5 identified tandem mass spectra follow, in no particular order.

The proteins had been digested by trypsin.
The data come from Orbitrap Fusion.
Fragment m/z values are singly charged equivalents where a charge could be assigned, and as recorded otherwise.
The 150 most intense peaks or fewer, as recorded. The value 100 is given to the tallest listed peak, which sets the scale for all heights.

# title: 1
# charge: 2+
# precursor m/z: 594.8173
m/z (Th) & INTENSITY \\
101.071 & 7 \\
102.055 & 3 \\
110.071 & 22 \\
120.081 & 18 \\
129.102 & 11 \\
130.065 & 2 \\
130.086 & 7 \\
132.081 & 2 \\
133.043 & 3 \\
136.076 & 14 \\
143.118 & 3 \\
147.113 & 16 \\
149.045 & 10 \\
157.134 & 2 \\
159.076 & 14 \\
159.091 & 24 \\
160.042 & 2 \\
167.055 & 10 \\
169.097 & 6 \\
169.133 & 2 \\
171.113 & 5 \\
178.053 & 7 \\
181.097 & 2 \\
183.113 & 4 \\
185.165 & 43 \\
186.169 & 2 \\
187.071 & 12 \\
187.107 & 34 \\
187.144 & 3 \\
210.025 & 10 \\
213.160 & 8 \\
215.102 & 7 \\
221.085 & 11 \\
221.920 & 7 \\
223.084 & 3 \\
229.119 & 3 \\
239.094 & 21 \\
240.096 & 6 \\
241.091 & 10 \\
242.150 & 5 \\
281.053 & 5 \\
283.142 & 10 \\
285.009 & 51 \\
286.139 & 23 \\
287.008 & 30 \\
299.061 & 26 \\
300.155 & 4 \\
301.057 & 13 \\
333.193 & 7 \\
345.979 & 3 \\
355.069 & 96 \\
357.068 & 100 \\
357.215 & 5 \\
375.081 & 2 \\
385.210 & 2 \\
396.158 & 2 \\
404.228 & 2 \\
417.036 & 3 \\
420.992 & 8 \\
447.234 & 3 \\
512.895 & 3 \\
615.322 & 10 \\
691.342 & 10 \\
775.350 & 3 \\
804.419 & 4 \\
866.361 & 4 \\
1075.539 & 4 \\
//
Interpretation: IGDVISEAWAK - very likely
Error: +1.2 ppm
Peak labels:
imm. E	102.055
y1-H2O	129.102
y1-NH3	130.086
a2	143.118
y1	147.113
imm. W	159.091
b2	171.113
b3	286.139
a4	357.215
b4	385.210
y3	404.228
y6	691.342
y7	804.419
y10	1075.539

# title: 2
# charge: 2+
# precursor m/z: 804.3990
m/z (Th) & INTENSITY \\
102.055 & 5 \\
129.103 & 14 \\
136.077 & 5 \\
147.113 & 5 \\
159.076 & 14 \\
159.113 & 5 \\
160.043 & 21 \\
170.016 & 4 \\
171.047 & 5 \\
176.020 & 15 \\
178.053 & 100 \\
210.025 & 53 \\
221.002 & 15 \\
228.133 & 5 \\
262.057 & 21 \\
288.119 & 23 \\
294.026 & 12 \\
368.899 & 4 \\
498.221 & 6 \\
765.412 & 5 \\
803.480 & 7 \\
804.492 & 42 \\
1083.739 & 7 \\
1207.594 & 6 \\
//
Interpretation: TGELNEAQFDEKVK - very likely
Error: -0.3 ppm
Peak labels:
imm. E	102.055
y1-H2O	129.103
y1	147.113
b2	159.076
b3	288.119
b5-NH3	498.221
y6	765.412
y10	1207.594

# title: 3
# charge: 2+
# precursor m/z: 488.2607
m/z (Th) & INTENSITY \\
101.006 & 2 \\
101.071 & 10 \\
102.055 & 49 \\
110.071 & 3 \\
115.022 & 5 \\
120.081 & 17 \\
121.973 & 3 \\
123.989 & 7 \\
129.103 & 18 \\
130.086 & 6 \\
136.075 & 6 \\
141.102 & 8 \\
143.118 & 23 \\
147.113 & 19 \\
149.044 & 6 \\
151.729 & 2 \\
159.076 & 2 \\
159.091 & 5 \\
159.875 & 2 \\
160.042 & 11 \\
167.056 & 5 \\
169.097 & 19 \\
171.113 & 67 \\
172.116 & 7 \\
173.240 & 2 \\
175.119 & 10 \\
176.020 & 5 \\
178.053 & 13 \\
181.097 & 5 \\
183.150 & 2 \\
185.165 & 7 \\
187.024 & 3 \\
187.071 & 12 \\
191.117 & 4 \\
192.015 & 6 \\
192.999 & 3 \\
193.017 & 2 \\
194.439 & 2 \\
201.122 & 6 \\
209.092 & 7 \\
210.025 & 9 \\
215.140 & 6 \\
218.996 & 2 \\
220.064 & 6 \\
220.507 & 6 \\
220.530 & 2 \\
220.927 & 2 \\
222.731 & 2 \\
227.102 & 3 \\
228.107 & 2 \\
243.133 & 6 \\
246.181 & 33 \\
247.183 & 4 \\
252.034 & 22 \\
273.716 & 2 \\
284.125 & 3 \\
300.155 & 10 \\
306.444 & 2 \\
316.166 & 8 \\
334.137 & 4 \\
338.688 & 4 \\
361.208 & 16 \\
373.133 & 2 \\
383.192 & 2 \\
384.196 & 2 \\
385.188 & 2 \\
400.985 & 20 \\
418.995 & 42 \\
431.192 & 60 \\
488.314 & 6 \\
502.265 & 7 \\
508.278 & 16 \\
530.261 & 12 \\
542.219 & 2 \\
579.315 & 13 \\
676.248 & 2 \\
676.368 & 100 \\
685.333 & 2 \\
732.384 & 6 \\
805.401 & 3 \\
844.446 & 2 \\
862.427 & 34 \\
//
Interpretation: LGEPAFDVK - near certain
Error: -0.5 ppm
Peak labels:
imm. E	102.055
imm. F	120.081
y1-H2O	129.103
y1-NH3	130.086
int. PA-CO	141.102
a2	143.118
y1	147.113
int. GE-CO	159.076
int. PA	169.097
b2	171.113
b2 13C	172.116
int. GE	187.071
int. EP-H2O	209.092
int. EP	227.102
y2	246.181
y2 13C	247.183
int. GEP	284.125
b3	300.155
int. PAF	316.166
int. AFD	334.137
y6 2+	338.688
y3	361.208
int. PAFD	431.192
y4	508.278
int. PAFDV	530.261
y5	579.315
y6	676.368
y8	862.427

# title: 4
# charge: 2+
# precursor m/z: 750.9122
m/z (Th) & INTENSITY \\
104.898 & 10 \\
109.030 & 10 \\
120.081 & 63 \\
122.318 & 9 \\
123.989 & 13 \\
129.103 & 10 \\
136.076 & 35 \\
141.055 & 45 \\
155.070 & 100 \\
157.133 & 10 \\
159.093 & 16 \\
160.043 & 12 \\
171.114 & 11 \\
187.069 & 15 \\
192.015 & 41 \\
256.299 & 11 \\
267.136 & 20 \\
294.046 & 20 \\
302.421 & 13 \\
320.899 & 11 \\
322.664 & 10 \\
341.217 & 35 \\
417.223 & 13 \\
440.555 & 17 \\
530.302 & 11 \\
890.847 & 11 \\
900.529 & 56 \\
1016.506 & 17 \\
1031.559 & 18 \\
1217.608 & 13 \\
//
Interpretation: LGLGEMSGLLLGGQR - near certain
Error: -2.1 ppm
Peak labels:
b2	171.114
b4	341.217
y4	417.223
y5	530.302
y9	900.529
y10	1031.559
y12	1217.608

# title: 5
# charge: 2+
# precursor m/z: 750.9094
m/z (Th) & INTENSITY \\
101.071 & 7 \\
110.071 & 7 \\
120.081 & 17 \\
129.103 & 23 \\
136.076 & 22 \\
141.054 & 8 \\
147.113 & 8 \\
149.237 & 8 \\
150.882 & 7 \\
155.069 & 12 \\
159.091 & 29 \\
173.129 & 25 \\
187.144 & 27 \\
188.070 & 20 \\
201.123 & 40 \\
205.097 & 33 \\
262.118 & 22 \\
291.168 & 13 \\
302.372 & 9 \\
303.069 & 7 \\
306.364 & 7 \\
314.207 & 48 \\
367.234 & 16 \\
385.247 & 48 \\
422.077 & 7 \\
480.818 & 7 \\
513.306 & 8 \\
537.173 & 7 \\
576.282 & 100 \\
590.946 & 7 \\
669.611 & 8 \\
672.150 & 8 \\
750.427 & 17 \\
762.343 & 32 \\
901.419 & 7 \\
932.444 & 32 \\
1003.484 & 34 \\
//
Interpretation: SILAIAGLGEPGMSGK - near certain
Error: +1.7 ppm
Peak labels:
y1-H2O	129.103
y1	147.113
a2	173.129
b2	201.123
y3	291.168
b3	314.207
b4-H2O	367.234
b4	385.247
y6	576.282
y8	762.343
y10	932.444
y11	1003.484